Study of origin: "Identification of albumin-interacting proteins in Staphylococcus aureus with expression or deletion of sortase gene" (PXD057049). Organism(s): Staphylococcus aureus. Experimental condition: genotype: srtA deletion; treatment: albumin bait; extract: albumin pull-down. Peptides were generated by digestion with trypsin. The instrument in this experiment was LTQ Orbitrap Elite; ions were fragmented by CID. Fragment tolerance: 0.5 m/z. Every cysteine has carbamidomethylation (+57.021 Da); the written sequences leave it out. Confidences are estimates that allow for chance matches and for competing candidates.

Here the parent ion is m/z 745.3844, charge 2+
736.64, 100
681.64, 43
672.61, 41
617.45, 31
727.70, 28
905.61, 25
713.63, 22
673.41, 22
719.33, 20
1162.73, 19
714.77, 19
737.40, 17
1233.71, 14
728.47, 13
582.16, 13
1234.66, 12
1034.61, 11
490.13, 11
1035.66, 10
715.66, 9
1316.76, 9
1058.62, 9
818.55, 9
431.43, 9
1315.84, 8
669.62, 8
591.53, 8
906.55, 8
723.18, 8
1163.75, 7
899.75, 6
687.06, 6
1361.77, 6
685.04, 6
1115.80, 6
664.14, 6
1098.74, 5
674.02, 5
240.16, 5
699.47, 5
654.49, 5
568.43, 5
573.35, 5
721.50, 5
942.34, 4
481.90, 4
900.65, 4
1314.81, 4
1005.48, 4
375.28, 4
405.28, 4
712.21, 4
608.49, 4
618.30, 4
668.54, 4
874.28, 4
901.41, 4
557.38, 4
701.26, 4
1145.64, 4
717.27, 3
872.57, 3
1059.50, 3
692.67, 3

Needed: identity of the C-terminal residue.
It is arginine (R).

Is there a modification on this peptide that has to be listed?
None to report.

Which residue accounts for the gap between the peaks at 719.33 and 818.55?
The gap equals 99.22 and corresponds to valine (V), which has a residue mass of 99.07.

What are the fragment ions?
y3 375.28
y5 591.53
y6 719.33
y7 818.55
y8 905.61
y9 1034.61
y10 1162.73
y10++ 582.16
y11 1233.71
y11++ 617.45
y12 1361.77
y12++ 681.64
b8 899.75
b10 1115.80
b12 1315.84
y5-H2O 573.35
y10-NH3 1145.64
b2-NH3 240.16
b5-NH3 568.43
b6-H2O 654.49
b10-NH3 1098.74
a5 557.38
y12-H2O++ or b6 672.61
prec-H2O++ 736.64
b8 isotope 900.65
y8 isotope 906.55
y10 isotope 1163.75
y11 isotope 1234.66

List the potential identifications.
- KQAQESVKSEAER, 0.99

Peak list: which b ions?
b8, b10 and b12.

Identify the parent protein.
Small ribosomal subunit protein uS2 (rpsB, P66543), residues 74 to 86.